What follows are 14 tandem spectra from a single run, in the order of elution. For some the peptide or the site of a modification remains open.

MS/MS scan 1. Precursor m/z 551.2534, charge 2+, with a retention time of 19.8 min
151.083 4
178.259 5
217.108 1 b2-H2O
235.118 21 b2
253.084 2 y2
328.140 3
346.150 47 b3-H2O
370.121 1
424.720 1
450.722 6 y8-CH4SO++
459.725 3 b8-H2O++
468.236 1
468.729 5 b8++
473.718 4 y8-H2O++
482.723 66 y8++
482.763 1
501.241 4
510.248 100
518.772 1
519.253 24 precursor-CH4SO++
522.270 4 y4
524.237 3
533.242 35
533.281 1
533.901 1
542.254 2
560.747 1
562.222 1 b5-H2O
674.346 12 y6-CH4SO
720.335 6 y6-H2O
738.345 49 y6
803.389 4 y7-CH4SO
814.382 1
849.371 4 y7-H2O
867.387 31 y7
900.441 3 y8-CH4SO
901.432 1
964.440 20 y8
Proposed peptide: HPESERISM[+15.9949] (prob. 99%)
Modifications: oxidation on M9 | Chemical formula: C44H72N14O17S | Bond coverage: 6 of 8 | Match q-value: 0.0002 | Order not fixed by the main ion series: S4-E5, R6-I7

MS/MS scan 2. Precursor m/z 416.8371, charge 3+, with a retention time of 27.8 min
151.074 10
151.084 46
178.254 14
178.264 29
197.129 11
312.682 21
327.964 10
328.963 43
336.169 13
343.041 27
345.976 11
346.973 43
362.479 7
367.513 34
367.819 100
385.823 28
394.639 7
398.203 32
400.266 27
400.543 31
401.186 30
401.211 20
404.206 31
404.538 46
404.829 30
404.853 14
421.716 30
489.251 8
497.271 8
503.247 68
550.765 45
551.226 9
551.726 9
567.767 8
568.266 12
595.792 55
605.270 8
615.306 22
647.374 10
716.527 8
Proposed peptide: no peptide assigned

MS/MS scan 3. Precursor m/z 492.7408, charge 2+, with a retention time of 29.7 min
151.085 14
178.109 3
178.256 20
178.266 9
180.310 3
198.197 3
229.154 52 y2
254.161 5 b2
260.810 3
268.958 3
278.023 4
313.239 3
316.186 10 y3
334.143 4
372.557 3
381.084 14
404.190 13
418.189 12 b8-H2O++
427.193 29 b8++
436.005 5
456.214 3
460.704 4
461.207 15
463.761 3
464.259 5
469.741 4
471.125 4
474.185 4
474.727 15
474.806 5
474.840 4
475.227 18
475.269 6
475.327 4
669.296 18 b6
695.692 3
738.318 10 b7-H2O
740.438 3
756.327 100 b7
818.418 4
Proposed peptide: RPQDGDSPL (prob. 98%)
Modifications: none | Chemical formula: C40H65N13O16 | Bond coverage: 4 of 8 | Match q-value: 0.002 | Order not fixed by the main ion series: R1-P2, Q3-D6

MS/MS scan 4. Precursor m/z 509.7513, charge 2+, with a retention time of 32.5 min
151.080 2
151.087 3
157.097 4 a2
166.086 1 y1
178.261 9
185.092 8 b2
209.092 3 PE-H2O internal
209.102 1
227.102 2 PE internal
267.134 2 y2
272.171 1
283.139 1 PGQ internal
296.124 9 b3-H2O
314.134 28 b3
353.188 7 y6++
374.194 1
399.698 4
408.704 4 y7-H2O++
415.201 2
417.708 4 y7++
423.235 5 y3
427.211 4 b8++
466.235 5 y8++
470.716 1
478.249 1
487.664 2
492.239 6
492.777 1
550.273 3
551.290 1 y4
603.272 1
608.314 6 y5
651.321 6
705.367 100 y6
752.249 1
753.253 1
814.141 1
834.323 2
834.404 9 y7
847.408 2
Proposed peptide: SPEPGQRTF (prob. 99%)
Modifications: none | Chemical formula: C44H67N13O15 | Bond coverage: 8 of 8 | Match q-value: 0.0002 | Order not fixed by the main ion series: none

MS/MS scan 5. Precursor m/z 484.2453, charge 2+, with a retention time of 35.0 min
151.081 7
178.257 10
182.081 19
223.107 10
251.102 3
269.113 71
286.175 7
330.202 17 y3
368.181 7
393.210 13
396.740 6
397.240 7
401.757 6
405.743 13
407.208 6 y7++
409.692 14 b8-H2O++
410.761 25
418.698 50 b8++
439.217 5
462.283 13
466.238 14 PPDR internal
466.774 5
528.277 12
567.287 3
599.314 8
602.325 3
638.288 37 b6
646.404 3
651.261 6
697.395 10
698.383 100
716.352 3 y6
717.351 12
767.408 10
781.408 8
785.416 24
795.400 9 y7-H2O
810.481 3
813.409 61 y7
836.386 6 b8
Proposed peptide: GPPDRDPTL (prob. 99%)
Modifications: none | Chemical formula: C41H66N12O15 | Bond coverage: 4 of 8 | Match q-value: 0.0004 | Order not fixed by the main ion series: G1-P2, D4-D6, P7-T8

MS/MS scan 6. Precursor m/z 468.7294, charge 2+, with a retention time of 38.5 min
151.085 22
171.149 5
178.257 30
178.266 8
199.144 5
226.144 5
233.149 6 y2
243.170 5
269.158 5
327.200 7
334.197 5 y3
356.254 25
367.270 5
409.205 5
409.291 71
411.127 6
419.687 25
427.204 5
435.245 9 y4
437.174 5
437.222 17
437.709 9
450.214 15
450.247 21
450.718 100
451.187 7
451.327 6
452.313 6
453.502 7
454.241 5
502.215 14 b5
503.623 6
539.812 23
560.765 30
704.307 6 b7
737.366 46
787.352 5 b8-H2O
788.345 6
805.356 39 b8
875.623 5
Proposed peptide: PSSTETTTL (prob. 90%)
Modifications: none | Chemical formula: C38H65N9O18 | Bond coverage: 4 of 8 | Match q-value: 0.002 | Order not fixed by the main ion series: P1-E5

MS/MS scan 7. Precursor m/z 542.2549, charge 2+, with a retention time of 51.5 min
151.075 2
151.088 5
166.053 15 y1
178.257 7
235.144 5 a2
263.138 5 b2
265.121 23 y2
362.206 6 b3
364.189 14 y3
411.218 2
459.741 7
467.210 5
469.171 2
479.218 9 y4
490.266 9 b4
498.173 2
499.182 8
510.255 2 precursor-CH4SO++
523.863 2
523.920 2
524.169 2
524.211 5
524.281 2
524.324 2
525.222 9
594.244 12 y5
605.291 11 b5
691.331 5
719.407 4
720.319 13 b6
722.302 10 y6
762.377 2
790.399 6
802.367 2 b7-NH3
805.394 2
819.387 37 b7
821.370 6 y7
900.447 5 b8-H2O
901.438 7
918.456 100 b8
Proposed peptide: YVVQDDVVM[+15.9949] (prob. 99%)
Modifications: oxidation on M9 | Chemical formula: C47H74N10O17S | Bond coverage: 7 of 8 | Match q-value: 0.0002 | Order not fixed by the main ion series: Y1-V2

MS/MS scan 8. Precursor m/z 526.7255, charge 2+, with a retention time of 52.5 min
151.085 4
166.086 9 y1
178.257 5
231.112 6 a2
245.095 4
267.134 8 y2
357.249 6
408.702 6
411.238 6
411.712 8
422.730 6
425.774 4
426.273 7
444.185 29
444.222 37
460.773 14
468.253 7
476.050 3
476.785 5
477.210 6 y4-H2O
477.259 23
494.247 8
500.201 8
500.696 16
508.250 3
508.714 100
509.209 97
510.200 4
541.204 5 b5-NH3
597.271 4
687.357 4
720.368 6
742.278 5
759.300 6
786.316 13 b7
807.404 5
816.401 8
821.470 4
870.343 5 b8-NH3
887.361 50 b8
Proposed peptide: [-17.0265]-QFNGQNNTF (prob. 90%)
Modifications: cyclisation to pyroglutamate on the N-terminus | Chemical formula: C46H61N13O16 | Bond coverage: 2 of 8 | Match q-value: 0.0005 | Order not fixed by the main ion series: Q1-N7

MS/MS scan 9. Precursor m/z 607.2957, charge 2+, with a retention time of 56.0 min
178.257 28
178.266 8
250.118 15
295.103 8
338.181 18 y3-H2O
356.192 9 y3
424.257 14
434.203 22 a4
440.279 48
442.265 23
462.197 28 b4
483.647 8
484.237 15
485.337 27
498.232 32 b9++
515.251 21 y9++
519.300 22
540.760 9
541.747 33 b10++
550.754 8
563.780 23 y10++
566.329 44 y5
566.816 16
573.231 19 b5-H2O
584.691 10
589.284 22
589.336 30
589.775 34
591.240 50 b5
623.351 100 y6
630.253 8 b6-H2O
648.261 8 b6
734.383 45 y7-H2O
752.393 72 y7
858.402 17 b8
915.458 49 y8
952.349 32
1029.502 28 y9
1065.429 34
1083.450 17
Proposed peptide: SPNYEGPLHSL (prob. 99%)
Modifications: none | Chemical formula: C54H80N14O18 | Bond coverage: 9 of 10 | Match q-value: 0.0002 | Order not fixed by the main ion series: P7-L8

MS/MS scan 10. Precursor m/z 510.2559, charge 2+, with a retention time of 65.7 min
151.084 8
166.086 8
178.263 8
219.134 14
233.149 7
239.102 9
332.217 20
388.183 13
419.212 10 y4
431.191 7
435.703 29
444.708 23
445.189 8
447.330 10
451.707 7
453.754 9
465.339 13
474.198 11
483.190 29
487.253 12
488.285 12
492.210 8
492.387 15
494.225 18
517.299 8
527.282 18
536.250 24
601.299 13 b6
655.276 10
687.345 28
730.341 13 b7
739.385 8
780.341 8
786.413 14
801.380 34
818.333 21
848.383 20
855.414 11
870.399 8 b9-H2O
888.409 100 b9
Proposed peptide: FPAEGVESAL (prob. 90%)
Modifications: none | Chemical formula: C46H70N10O16 | Bond coverage: 3 of 9 | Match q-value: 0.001 | Order not fixed by the main ion series: F1-V6, S8-A9

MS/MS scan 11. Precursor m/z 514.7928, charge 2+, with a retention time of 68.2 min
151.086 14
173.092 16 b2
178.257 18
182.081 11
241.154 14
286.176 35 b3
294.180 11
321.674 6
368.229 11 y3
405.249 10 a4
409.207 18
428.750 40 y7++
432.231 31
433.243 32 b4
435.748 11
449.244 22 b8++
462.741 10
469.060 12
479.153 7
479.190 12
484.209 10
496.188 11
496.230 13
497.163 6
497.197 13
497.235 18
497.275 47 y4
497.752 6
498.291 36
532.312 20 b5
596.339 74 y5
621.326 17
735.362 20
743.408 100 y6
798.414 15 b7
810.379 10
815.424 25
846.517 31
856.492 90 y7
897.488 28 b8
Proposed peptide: TALFVEHVL (prob. 99%)
Modifications: none | Chemical formula: C49H77N11O13 | Bond coverage: 7 of 8 | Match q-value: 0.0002 | Order not fixed by the main ion series: T1-A2

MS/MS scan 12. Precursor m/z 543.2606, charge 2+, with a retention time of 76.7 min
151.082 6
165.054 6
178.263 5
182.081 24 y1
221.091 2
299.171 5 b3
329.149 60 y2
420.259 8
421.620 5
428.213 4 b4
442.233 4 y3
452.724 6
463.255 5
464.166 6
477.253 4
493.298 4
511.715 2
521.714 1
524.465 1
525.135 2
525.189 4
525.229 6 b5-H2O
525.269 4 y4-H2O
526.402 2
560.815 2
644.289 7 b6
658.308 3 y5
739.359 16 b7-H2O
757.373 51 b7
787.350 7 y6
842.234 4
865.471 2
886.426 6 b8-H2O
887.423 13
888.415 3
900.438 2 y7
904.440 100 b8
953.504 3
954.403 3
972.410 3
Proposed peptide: NAIEDTIFY (prob. 99%)
Modifications: none | Chemical formula: C50H72N10O17 | Bond coverage: 6 of 8 | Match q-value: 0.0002 | Order not fixed by the main ion series: N1-A2, D5-T6

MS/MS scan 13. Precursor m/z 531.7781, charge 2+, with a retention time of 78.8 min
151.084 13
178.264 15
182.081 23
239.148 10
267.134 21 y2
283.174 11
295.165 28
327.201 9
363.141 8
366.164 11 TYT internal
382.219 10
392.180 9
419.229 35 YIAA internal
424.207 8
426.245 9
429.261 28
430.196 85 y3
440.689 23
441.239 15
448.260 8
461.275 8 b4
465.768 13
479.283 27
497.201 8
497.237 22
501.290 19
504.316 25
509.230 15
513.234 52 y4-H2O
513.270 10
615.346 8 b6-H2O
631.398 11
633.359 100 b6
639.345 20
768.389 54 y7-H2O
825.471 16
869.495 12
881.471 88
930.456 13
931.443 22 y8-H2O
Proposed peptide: IYIAATYTF (prob. 80%); NPSNLLELY (prob. 10%)
More than one peptide fits the precursor and some of the fragments.

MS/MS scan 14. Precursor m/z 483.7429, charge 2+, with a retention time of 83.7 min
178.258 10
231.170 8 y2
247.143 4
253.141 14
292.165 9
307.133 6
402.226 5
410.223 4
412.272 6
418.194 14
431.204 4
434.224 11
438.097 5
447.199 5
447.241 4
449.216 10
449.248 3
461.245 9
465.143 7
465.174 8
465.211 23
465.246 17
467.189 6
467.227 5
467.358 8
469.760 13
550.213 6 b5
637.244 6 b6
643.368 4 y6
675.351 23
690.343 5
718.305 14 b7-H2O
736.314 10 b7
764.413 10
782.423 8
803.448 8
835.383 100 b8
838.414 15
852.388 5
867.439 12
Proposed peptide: [-17.0265]-QPDPESVVL (prob. 99%)
Modifications: cyclisation to pyroglutamate on the N-terminus | Chemical formula: C43H67N9O16 | Bond coverage: 5 of 8 | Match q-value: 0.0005 | Order not fixed by the main ion series: Q1-D3, P4-E5

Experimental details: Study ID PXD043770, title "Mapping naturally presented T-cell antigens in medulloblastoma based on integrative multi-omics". The sample was sourced from Homo sapiens. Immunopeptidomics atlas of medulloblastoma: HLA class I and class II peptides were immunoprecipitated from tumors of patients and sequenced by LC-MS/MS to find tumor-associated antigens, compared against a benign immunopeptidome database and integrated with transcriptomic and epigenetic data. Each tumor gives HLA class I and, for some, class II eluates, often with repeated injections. Sample details: material: brain tumor tissue; clinical group: medulloblastoma; extract: HLA class I immunoprecipitation (W6/32). Measurement was carried out with no protease digestion. Run on Orbitrap Fusion Lumos, fragmented with CID.